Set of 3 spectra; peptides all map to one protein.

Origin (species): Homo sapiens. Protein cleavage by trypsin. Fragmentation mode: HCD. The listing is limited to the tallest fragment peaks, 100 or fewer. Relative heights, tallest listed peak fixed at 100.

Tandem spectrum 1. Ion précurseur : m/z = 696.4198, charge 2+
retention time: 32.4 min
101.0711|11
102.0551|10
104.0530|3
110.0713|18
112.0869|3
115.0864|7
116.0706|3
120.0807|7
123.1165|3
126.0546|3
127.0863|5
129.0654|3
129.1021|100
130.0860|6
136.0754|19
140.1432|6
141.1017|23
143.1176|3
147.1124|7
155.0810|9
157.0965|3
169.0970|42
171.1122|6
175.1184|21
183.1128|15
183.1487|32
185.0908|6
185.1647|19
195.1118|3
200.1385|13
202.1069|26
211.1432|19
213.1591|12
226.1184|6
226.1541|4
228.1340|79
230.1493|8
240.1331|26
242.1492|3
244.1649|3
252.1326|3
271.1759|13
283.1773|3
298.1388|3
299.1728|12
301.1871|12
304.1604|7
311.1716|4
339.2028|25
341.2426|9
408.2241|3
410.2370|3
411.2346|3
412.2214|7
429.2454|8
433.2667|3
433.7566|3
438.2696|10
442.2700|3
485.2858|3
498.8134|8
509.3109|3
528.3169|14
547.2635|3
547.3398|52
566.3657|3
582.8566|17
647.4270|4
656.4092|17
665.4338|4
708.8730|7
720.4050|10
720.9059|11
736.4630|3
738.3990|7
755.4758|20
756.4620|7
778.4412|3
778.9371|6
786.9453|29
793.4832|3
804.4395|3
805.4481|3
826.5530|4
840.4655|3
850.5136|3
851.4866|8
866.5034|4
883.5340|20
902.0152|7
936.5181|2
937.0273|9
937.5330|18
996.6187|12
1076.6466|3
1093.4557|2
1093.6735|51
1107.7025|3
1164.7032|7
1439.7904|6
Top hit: AGVAPLQVKVQGPK
Confidence in the match: very high
Assignments:
- y1, 147.1124
- y2, 244.1649
- y3, 301.1871
- y4, 429.2454
- y5, 528.3169
- y6, 656.4092
- y7, 755.4758
- y8, 883.5340
- y8^2, 442.2700
- y9, 996.6187
- y9^2, 498.8134
- y10, 1093.6735
- y10^2, 547.3398
- y11, 1164.7032
- y11^2, 582.8566
- b2, 129.0654
- b3, 228.1340
- b4, 299.1728
- b6, 509.3109
- y1-H2O, 129.1021
- y1-NH3, 130.0860
- y2-H2O, 226.1541
- y3-H2O, 283.1773
- y4-H2O, 411.2346
- y4-NH3, 412.2214
- y8-NH3, 866.5034
- y8-NH3^2, 433.7566
- y10-NH3, 1076.6466
- a2, 101.0711
- a3, 200.1385
- a4, 271.1759
- internal PLQ, 339.2028
- internal APLQ, 410.2370
- internal PLQV, 438.2696
- internal PLQVK, 566.3657
- internal PLQVKV, 665.4338

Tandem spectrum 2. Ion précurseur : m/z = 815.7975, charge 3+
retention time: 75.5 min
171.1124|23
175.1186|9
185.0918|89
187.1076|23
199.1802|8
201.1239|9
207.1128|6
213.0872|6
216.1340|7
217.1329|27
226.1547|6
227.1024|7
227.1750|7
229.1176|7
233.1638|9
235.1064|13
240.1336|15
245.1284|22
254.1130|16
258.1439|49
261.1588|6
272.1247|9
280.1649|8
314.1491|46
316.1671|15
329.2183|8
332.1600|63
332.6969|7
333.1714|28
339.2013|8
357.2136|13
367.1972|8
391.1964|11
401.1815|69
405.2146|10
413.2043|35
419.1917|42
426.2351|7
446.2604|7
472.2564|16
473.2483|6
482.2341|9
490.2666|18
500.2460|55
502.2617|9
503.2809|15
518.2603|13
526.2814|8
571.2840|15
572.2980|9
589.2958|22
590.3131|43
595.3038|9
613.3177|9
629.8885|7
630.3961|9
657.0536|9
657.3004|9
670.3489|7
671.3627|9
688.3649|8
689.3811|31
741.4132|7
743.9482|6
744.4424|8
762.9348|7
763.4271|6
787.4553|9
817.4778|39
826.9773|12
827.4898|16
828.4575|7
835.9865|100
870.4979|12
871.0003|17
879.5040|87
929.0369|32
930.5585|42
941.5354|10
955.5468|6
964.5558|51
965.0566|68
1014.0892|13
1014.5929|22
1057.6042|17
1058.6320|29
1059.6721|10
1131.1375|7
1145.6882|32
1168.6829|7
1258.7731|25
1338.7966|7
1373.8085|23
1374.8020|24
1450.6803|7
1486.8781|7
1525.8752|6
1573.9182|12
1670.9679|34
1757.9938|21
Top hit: SPFSVAVSPSLDLSKIKVSGLGEK
Confidence in the match: high
Assignments:
- y4, 446.2604
- y5, 503.2809
- y6, 590.3131
- y7, 689.3811
- y8, 817.4778
- y9, 930.5585
- y11, 1145.6882
- y12, 1258.7731
- y12^2, 629.8885
- y13, 1373.8085
- y14, 1486.8781
- y14^2, 743.9482
- y15, 1573.9182
- y15^2, 787.4553
- y16, 1670.9679
- y16^2, 835.9865
- y17, 1757.9938
- y17^2, 879.5040
- y18^2, 929.0369
- y19^2, 964.5558
- y20^2, 1014.0892
- y21^2, 1057.6042
- y22^2, 1131.1375
- b2, 185.0918
- b3, 332.1600
- b4, 419.1917
- b5, 518.2603
- b6, 589.2958
- b7, 688.3649
- y2-H2O, 258.1439
- y6-H2O, 572.2980
- y16-H2O^2, 826.9773
- y19-H2O^2, 955.5468
- b3-H2O, 314.1491
- b4-H2O, 401.1815
- b5-H2O, 500.2460
- b6-H2O, 571.2840
- b7-H2O, 670.3489
- a4, 391.1964
- a5, 490.2666
- internal VA, 171.1124
- internal SV, 187.1076
- internal SL, 201.1239
- internal FS-CO, 207.1128
- internal SK, 216.1340
- internal PF-CO, 217.1329
- internal LD, 229.1176
- internal FS, 235.1064
- internal PF, 245.1284
- internal SPS-H2O, 254.1130
- internal SPS, 272.1247
- internal LSK, 329.2183
- internal SVAV, 357.2136
- internal FSVA, 405.2146
- internal PSLD, 413.2043
- internal PFSVA, 502.2617
- internal PSLDLS, 613.3177
- y12^2 M+1, 630.3961
- y19^2 M+1, 965.0566
- y20^2 M+1, 1014.5929
- y13 M+1, 1374.8020

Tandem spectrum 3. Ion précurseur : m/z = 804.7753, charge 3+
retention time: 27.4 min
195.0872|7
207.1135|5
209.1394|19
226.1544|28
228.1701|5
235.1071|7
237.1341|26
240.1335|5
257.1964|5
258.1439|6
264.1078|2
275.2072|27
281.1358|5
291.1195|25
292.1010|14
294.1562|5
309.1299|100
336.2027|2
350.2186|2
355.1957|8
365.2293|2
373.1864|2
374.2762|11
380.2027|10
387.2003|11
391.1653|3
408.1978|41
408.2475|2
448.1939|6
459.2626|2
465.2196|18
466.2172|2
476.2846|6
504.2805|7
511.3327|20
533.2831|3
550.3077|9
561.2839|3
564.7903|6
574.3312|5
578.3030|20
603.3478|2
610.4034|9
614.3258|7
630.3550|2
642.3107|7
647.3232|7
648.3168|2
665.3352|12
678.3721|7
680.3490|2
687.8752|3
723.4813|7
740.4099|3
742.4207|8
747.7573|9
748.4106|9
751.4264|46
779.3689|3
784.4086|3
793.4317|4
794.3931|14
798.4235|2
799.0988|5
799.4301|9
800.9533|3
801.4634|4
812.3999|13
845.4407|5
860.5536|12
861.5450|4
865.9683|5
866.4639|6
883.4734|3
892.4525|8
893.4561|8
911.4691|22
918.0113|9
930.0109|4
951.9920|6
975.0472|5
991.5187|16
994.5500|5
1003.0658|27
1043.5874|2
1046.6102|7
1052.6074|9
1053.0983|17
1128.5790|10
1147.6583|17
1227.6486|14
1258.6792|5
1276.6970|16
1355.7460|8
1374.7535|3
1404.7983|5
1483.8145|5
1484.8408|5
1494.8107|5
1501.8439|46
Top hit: NGHVGISFVPKETGEHLVHVKK
Confidence in the match: very high
Assignments:
- y2, 275.2072
- y3, 374.2762
- y4, 511.3327
- y5, 610.4034
- y6, 723.4813
- y7, 860.5536
- y9, 1046.6102
- y10, 1147.6583
- y10^2, 574.3312
- y11, 1276.6970
- y12, 1404.7983
- y13, 1501.8439
- y13^2, 751.4264
- y14^2, 800.9533
- y16^2, 918.0113
- y18^2, 1003.0658
- y19^2, 1052.6074
- y20^3, 747.7573
- b3, 309.1299
- b4, 408.1978
- b5, 465.2196
- b6, 578.3030
- b7, 665.3352
- b8, 812.3999
- b9, 911.4691
- y2-H2O, 257.1964
- y11-H2O, 1258.6792
- y13-H2O^2, 742.4207
- y18-NH3^2, 994.5500
- y19-H2O^2, 1043.5874
- b3-H2O, 291.1195
- b3-NH3, 292.1010
- b5-NH3, 448.1939
- b6-NH3, 561.2839
- b7-H2O, 647.3232
- b7-NH3, 648.3168
- b8-H2O, 794.3931
- b9-H2O, 893.4561
- a3, 281.1358
- a4, 380.2027
- a6, 550.3077
- a8, 784.4086
- a9, 883.4734
- parent-NH3^3, 799.0988
- internal GH, 195.0872
- internal SF-CO, 207.1135
- internal HV-CO, 209.1394
- internal PK, 226.1544
- internal VK, 228.1701
- internal SF, 235.1071
- internal HV, 237.1341
- internal KE-H2O, 240.1335
- internal KE, 258.1439
- internal GHV, 294.1562
- internal VHV, 336.2027
- internal HLV, 350.2186
- internal PKE, 355.1957
- internal HVK, 365.2293
- internal PKETGE, 642.3107
- parent-NH3^3 M+1, 799.4301

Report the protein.
Filamin-A (FLNA, P21333).